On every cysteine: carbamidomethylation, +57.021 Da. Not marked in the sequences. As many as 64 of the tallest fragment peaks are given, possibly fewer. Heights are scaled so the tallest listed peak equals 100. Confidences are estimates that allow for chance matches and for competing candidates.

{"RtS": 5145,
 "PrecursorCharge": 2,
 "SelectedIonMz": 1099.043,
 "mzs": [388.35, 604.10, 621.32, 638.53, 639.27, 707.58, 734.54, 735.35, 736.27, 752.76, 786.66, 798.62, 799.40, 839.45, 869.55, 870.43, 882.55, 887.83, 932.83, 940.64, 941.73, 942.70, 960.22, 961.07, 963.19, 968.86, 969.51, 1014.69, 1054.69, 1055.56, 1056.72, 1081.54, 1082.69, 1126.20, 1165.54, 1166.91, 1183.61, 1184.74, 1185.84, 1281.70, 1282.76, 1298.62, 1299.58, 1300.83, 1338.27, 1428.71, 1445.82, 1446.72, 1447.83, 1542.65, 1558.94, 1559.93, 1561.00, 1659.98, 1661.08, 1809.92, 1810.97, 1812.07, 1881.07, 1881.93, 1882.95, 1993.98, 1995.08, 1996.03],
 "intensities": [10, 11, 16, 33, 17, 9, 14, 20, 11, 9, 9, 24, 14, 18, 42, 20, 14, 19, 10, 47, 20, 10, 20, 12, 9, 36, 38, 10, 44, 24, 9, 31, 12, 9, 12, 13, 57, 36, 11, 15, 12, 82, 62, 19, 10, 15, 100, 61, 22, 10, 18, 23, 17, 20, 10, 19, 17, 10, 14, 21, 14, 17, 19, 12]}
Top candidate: IFYNTLFDENAACHLALGK
Reliability: 0.99
Other contenders: none
Elemental formula: C100H149N25O29S
Theoretical neutral mass: 2196.0674 Da
Intensity explained: 72%
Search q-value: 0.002
From protein: Aminopeptidase (HNR31_001884, A0A7W0C037)
Location: 332-350
Explained peaks: 388.35 = y4; 638.53 = y6; 798.62 = y7; 869.55 = y8; 940.64 = y9; 1054.69 = y10; 1183.61 = y11; 1298.62 = y12; 1445.82 = y13; 1558.94 = y14; 1659.98 = y15; 887.83 = y16^2; 968.86 = y17^2; 1014.69 = b8; 1559.93 = b13; 1809.92 = b15; 1881.07 = b16; 1993.98 = b17; 1281.70 = y12-NH3; 1428.71 = y13-NH3; 960.22 = y17-H2O^2; 734.54 = b6-H2O; 735.35 = b6-NH3; 882.55 = b7-NH3; 736.27 = b6-NH3 isotope; 870.43 = y8 isotope; 941.73 = y9 isotope; 1055.56 = y10 isotope; 1184.74 = y11 isotope; 1282.76 = y12-NH3 isotope; 1299.58 = y12 isotope; 1446.72 = y13 isotope; 1561.00 = b13 isotope; 1661.08 = y15 isotope; 1810.97 = b15 isotope; 1995.08 = b17 isotope

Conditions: Material from Thermaerobacillus caldiproteolyticus was analysed. Sample details: strain: 1A02591; material: culture supernatant (secretome); medium: casein medium (0.3% casein, 0.2% yeast extract, artificial seawater, pH 7.5); time: 12 h growth at 55°C; extract: TCA/acetone precipitated proteins, trypsin digest; genome: JAEILW000000000. The protease used was trypsin. Acquisition details: instrument LTQ Orbitrap Elite, fragmentation CID. Fragment masses are of low resolution, good to about 0.5 m/z.